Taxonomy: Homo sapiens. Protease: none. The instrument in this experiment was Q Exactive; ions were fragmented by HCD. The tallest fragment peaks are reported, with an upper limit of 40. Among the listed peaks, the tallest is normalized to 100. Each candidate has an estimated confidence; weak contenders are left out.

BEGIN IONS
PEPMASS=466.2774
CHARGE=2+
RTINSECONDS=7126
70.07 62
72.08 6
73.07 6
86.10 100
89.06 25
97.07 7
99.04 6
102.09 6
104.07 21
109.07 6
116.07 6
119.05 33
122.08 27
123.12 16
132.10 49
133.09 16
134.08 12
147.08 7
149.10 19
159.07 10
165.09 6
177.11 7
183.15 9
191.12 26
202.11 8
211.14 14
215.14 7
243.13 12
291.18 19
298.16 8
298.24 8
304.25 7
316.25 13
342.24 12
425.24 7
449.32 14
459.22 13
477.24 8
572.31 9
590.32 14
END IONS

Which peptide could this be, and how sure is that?
IEFSLPLI
Chance of being right: 0.95

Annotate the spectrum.
L/I immonium (86.10), P immonium (70.07), y1 (132.10), b5 (590.32), internal LP (211.14), b4-H2O (459.22), y3 (342.24), b2 (243.13), internal LP-CO (183.15), b5-H2O (572.31), b4 (477.24), a2 (215.14)

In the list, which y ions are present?
y1 and y3.

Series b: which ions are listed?
b2, b4 and b5.

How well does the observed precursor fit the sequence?
By calculation the m/z is 466.2786, which means an error of -2.5 ppm.

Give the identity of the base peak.
The signal at m/z 86.10 corresponds to L/I immonium, namely the immonium ion of leucine or isoleucine.